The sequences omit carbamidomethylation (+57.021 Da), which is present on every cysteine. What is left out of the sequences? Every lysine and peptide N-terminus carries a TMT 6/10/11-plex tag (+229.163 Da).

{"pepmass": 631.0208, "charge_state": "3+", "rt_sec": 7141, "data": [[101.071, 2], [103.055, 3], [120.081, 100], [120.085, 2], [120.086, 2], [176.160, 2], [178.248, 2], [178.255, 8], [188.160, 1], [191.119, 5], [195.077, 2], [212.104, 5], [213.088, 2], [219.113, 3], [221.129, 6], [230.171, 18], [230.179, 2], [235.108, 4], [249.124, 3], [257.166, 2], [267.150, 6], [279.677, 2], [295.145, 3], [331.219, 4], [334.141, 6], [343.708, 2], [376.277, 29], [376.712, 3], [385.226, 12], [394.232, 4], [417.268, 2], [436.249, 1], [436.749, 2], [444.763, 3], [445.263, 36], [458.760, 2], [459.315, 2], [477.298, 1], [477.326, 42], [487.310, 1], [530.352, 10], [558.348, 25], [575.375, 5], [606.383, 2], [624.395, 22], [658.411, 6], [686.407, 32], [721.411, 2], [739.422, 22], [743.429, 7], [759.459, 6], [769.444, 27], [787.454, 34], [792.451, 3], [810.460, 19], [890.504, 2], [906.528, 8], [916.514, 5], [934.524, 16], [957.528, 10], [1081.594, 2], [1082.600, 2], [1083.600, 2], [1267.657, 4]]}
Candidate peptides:
1. TNLQTFFADFTK (0.99)
Elemental formula: C83[13C]8H137N17[15N]2O24
Share of listed intensity explained: 86%
Backbone bonds with an ion: 11 of 11
Protein match: Haloacid dehalogenase domain protein hydrolase (Dhaf_3082, B8G044)
Order not shown by the fragments: none
Labelled peaks: immonium F at 120.081, y2 at 477.326, b2 at 445.263, b5 at 787.454, b4 at 686.407, y1 at 376.277, b5-H2O at 769.444, b3 at 558.348, y3 at 624.395, y4 at 739.422, y5 at 810.460, tag ion at 230.171, b6 at 934.524, a3 at 530.352, y6 at 957.528, a6 at 906.528, a4 at 658.411, int(TF-CO) at 221.129, a5 at 759.459, int(FAD) at 334.141, int(FF-CO) at 267.150, b6-H2O at 916.514, int(FA-CO) at 191.119, b1 at 331.219, b9 at 1267.657, int(FF) at 295.145, int(FA) at 219.113, int(TF) at 249.124, y5-H2O at 792.451, a2 at 417.268, y2-H2O at 459.315, y4-H2O at 721.411, y3-H2O at 606.383, b7 M+2 at 1083.600, immonium Q at 101.071, b7 M+1 at 1082.600, b7 at 1081.594

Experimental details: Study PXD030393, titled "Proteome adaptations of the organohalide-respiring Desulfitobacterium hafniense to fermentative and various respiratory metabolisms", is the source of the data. Sample origin: Desulfitobacterium hafniense DCB-2. Sample conditions: strain: DCB-2; material: cells; extract: OFF-Gel peptide fraction; fraction: 06. The protease used was trypsin. Instrument: Orbitrap Fusion Lumos, HCD.